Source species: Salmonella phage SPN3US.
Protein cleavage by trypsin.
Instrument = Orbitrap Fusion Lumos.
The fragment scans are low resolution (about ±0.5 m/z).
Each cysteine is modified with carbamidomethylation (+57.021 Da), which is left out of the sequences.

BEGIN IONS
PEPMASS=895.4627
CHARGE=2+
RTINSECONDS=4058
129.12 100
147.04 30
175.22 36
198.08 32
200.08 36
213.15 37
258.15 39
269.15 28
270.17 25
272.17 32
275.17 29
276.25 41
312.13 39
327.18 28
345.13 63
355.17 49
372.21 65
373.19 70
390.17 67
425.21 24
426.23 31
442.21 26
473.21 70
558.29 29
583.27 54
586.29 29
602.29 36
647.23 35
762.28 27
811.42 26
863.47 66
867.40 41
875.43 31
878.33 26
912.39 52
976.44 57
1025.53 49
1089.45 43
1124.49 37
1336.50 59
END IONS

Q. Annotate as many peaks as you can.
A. y1 (175.22); b2-H2O (258.15); y2 (272.17); b2 (276.25); b3-H2O (372.21); b3-NH3 (373.19); b3 (390.17); y10-H2O²⁺ or y10-NH3²⁺ (586.29); b5 (602.29); y5 (647.23); y6 (762.28); y7 (875.43); y8 (976.44); y9 (1089.45)

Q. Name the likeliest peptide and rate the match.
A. KFNPDVLTLDVEM(+15.99)PR
Probability correct: 0.99

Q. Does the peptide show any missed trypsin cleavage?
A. 1, C-terminal to K1.